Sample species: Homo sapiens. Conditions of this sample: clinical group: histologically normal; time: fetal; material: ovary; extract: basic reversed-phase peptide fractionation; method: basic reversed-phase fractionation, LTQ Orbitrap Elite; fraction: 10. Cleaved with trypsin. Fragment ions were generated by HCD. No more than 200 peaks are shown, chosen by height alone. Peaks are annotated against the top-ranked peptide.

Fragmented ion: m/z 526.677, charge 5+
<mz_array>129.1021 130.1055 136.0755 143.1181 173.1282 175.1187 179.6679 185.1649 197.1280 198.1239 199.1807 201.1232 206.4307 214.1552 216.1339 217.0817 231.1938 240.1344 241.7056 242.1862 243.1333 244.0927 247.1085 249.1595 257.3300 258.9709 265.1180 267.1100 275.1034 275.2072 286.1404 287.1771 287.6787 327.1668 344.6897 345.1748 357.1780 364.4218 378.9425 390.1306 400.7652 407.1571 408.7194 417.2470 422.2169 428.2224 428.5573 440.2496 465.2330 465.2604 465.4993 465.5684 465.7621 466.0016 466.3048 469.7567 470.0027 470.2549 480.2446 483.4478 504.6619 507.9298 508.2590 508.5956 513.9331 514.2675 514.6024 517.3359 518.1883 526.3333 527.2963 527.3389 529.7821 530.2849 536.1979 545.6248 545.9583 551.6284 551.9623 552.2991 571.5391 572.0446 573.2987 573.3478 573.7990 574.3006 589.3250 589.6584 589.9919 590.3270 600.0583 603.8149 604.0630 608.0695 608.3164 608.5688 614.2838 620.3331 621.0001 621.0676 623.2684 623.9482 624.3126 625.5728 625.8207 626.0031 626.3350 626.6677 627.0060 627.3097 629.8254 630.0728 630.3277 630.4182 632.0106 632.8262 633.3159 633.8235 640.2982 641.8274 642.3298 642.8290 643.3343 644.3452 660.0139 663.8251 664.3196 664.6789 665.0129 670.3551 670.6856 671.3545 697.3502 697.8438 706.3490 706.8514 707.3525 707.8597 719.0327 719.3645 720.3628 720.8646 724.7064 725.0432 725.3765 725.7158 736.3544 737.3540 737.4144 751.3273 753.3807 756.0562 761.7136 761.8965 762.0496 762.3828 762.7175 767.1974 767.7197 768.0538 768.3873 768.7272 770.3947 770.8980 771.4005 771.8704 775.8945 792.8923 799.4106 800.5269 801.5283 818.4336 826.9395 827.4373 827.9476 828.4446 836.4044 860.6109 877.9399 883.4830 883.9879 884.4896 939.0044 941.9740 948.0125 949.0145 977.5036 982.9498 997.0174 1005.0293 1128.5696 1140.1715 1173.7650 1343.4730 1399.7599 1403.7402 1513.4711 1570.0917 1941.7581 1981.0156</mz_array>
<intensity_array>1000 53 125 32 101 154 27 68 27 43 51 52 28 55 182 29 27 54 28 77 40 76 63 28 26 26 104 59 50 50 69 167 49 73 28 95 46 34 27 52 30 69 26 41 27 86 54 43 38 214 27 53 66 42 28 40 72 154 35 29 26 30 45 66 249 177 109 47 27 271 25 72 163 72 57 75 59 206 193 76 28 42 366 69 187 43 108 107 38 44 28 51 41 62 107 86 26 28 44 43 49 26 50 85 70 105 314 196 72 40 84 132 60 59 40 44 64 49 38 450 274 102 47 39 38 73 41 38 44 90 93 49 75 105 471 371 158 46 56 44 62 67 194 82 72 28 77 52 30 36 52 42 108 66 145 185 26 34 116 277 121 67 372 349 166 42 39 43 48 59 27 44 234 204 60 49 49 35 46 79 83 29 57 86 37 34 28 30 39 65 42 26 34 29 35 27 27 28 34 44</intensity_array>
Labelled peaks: 175.12 = y1 +R, 417.25 = y3 +LE, 573.35 = y4 +R, 287.18 = y4²⁺, 344.69 = y5²⁺ +D, 408.72 = y6²⁺ +Q, 465.26 = y7²⁺ +L, 529.78 = y8²⁺ +E, 573.30 = y9²⁺ +S, 641.83 = y10²⁺ +H, 428.22 = y10³⁺, 706.35 = y11²⁺ +E, 770.39 = y12²⁺ +K, 513.93 = y12³⁺, 826.94 = y13²⁺ +L, 551.63 = y13³⁺, 883.48 = y14²⁺ +L, 589.33 = y14³⁺, 632.01 = y15³⁺ +Q, 1005.03 = y16²⁺ +D, 670.36 = y16³⁺, 724.71 = y17³⁺ +Y, 767.72 = y18³⁺ +E, 201.12 = b2 +LS, 736.35 = b6, 977.50 = b8 +QL, 799.41 = y6-NH3, 1128.57 = y9-NH3, 632.83 = y10-H2O²⁺, 633.32 = y10-NH3²⁺, 697.35 = y11-H2O²⁺, 697.84 = y11-NH3²⁺, 818.43 = y13-NH3²⁺, 939.00 = y15-NH3²⁺, 440.25 = b4-H2O, 480.24 = b8-H2O²⁺, 173.13 = a2, 198.12 = int. SK-H2O, 216.13 = int. SK, 217.08 = int. SE, 242.19 = int. LK, 243.13 = int. EL, 244.09 = int. DQ, 267.11 = int. EH, 327.17 = int. SKE-H2O, 345.17 = int. SKE, 357.18 = int. DQL, 407.16 = int. YDQ, 536.20 = int. EYDQ, 136.08 = immonium Y, 287.68 = y4²⁺ isotope, 428.56 = y10³⁺ isotope, 465.76 = y7²⁺ isotope, 514.27 = y12³⁺ isotope, 514.60 = y12³⁺ 2nd isotope, 530.28 = y8²⁺ isotope, 551.96 = y13³⁺ isotope, 552.30 = y13³⁺ 2nd isotope, 573.80 = y9²⁺ isotope, 574.30 = y9²⁺ 2nd isotope, 589.66 = y14³⁺ isotope, 589.99 = y14³⁺ 2nd isotope, 590.33 = y14³⁺ 3rd isotope, 633.82 = y10-NH3²⁺ isotope, 642.33 = y10²⁺ isotope, 642.83 = y10²⁺ 2nd isotope, 643.33 = y10²⁺ 3rd isotope, 670.69 = y16³⁺ isotope, 706.85 = y11²⁺ isotope, 707.35 = y11²⁺ 2nd isotope, 707.86 = y11²⁺ 3rd isotope, 725.04 = y17³⁺ isotope, 725.38 = y17³⁺ 2nd isotope, 725.72 = y17³⁺ 3rd isotope, 737.35 = b6 isotope, 768.05 = y18³⁺ isotope, 768.39 = y18³⁺ 2nd isotope, 768.73 = y18³⁺ 3rd isotope, 770.90 = y12²⁺ isotope, 771.40 = y12²⁺ 2nd isotope, 827.44 = y13²⁺ isotope, 883.99 = y14²⁺ isotope, 884.49 = y14²⁺ 2nd isotope
Leading candidate: LSKEYDQLLKEHSELQDRLER [99%]
Modifications: none | Bonds covered: 18 of 20 | Protein: B-cell receptor-associated protein 29 (BCAP29, Q9UHQ4) | Protein's organism: Homo sapiens | Residues the ladder does not order: L1-S2, L19-E20